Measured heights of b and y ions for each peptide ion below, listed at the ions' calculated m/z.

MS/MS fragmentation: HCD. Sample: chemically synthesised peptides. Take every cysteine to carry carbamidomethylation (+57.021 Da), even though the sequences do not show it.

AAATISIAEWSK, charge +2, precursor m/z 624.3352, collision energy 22
  143.08|14% "b2+"
  147.11|3% "y1+"
  214.12|15% "b3+"
  234.14|8% "y2+"
  315.17|26% "b4+"
  420.22|9% "y3+"
  428.25|20% "b5+"
  467.26|3% "y8++"
  515.28|5% "b6+"
  517.78|3% "y9++"
  549.27|16% "y4+"
  553.30|12% "y10++"
  588.82|1% "y11++"
  620.30|33% "y5+"
  628.37|3% "b7+"
  699.40|3% "b8+"
  733.39|20% "y6+"
  820.42|100% "y7+"
  828.45|2% "b9+"
  933.50|38% "y8+"
  1014.53|2% "b10+"
  1034.55|23% "y9+"
  1101.56|1% "b11+"
  1105.59|16% "y10+"

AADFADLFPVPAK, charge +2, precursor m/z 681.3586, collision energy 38
  143.08|18% "b2+"
  147.11|18% "y1+"
  218.15|10% "y2+"
  258.11|28% "b3+"
  315.20|100% "y3+"
  405.18|5% "b4+"
  414.27|3% "y4+"
  476.21|1% "b5+"
  511.32|26% "y5+"
  591.24|1% "b6+"
  658.39|10% "y6+"
  704.33|1% "b7+"
  771.48|5% "y7+"
  886.50|8% "y8+"
  957.54|10% "y9+"
  1104.61|2% "y10+"

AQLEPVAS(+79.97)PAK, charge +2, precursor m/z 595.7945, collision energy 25
  147.11|8% "y1+"
  200.10|66% "b2+"
  313.19|27% "b3+"
  315.20|4% "y3+"
  375.18|8% "y7++"
  442.23|25% "b4+"
  482.20|4% "y4+"
  496.25|2% "y9++"
  539.28|5% "b5+"
  553.24|3% "y5+"
  560.28|4% "y10++"
  749.36|100% "y7+"
  878.40|22% "y8+"
  991.49|71% "y9+"

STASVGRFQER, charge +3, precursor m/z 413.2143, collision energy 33
  175.12|23% "y1+"
  189.09|10% "b2+"
  304.16|2% "y2+"
  396.71|11% "y6++"
  432.22|2% "y3+"
  446.24|14% "y7++"
  489.76|57% "y8++"
  525.28|100% "y9++"
  575.80|11% "y10++"
  579.29|11% "y4+"